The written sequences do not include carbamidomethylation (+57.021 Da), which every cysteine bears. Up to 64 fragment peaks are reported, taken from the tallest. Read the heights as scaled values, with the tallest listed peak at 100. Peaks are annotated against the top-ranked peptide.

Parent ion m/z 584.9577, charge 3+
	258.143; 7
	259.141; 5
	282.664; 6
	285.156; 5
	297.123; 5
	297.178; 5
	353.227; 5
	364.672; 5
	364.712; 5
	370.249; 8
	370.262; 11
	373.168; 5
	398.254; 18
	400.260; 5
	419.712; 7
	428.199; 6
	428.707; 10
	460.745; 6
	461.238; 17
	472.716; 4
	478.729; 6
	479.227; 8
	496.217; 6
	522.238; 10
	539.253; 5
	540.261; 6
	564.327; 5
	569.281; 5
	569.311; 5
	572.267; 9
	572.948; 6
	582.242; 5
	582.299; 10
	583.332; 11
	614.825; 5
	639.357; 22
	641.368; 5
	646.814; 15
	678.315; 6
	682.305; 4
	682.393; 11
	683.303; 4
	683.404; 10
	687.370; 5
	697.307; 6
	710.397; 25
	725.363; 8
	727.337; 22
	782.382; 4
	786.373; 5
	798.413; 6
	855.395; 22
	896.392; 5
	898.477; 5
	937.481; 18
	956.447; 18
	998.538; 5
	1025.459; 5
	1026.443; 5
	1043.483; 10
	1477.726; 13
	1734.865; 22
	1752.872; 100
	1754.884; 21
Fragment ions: y4 461.238, y6 +HE 727.337, y8 +GA 855.395, y8(2+) 428.199, y9 +T 956.447, y9(2+) 478.729, y10 +S 1043.483, y10(2+) 522.238, y14(2+) 678.315, b4 398.254, b7 +PSG 639.357, b8 +A 710.397, b10 +ST 898.477, b13(2+) +GAH 582.299, b14(2+) +E 646.814, b16 +AN 1477.726, y2-H2O 258.143, y3-NH3 373.168, y5-H2O 572.267, y10-H2O 1025.459, y10-NH3 1026.443, b6-H2O 564.327, b6-H2O(2+) 282.664, b11-H2O 937.481, precursor 1752.872
Ranking:
  RAAVPSGASTGAHEANEK	0.99
Mods: none
Calculated mass: 1751.8551 Da
Explained intensity: 59%
Bond coverage: 9 of 17
Protein's organism: Caulobacter vibrioides
Precursor neutral mass: 1751.851 Da
Residues whose order the peaks leave open: R1-V4, P5-G7, G11-A12, A15-N16, E17-K18

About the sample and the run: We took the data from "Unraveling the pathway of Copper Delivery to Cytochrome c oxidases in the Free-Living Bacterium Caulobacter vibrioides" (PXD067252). The analysed material came from Caulobacter vibrioides NA1000. Sample conditions: strain: NA1000; material: whole cells. The peptides result from digestion with trypsin. Data acquired on timsTOF Pro.